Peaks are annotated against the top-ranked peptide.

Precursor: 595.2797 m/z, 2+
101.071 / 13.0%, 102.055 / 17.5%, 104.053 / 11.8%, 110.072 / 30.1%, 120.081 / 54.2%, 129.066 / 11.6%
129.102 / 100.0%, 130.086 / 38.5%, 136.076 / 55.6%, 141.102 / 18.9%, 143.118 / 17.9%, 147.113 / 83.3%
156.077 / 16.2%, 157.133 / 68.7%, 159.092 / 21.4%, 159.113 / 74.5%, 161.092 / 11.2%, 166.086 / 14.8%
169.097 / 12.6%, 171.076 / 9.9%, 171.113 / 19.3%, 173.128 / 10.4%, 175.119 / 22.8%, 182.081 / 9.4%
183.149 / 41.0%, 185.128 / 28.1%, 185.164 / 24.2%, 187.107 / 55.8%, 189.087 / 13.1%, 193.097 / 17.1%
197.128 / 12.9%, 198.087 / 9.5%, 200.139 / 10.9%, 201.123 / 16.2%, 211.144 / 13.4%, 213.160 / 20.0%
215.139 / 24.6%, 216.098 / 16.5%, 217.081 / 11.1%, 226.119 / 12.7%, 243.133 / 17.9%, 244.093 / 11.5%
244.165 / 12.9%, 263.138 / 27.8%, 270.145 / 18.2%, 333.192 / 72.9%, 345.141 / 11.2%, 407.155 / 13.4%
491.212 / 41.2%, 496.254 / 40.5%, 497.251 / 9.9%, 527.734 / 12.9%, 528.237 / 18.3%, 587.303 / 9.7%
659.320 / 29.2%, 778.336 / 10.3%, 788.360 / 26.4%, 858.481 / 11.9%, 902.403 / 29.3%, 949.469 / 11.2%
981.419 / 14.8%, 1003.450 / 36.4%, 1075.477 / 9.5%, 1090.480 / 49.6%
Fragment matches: 147.113 = y1 +K, 333.192 = y2 +W, 496.254 = y3 +Y, 659.320 = y4 +Y, 788.360 = y5 +E, 902.403 = y6 +N, 1003.450 = y7 +T, 1090.480 = y8 +S, 187.107 = b2 +VS, 129.102 = y1-H2O, 130.086 = y1-NH3, 169.097 = b2-H2O, 270.145 = b3-H2O, 159.113 = a2, 345.141 = int TNE, 407.155 = int NEY, 102.055 = imm E, 136.076 = imm Y, 159.092 = imm W
Candidate peptides:
1. VSTNEYYWK, 0.99
Mods: none | Elemental formula: C56H76N12O17 | Monoisotopic mass: 1188.5451 Da | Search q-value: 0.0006 | Residues the ladder does not order: none

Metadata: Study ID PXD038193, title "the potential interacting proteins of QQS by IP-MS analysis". The sample material stems from Arabidopsis thaliana. The sample: material: anthers; time: flower stage 12-15; genotype: QQS overexpression (35S:QQS-Flag); extract: anti-FLAG immunoprecipitation. Enzyme used for proteolysis: trypsin. Spectra were recorded on LTQ using HCD fragmentation.